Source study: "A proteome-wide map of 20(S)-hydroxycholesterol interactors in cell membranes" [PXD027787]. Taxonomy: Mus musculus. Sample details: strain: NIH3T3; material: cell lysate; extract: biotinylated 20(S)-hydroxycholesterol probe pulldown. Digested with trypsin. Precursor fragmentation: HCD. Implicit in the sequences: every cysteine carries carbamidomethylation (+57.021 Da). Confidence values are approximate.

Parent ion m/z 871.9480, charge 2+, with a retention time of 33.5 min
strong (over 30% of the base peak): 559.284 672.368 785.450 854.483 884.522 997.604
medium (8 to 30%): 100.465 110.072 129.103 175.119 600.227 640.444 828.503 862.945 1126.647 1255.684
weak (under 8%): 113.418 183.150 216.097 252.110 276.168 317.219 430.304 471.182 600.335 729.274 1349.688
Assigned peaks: {"y_1+": 175.12, "b_2+": 216.10, "y_2+": 276.17, "b_5-NH3+": 471.18, "y_5+": 559.28, "b_6-NH3+": 600.23, "y_6+": 672.37, "b_7-NH3+": 729.27, "y_7+": 785.45, "precursor-H2O++": 862.95, "y_8+": 884.52, "y_9+": 997.60, "y_10+": 1126.65, "y_11+": 1255.68}
Candidate peptides:
1. QSGSQEELVLLPGETR (near certain, 99%)
Chemical formula: C73H123N21O28; Theoretical neutral mass: 1741.8846 Da; Mass error: -1.8 ppm; Explained intensity: 70%; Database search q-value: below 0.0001; Protein match: Intermembrane lipid transfer protein VPS13C (Vps13c, Q8BX70); Protein positions: 2987-3002; Species: Mus musculus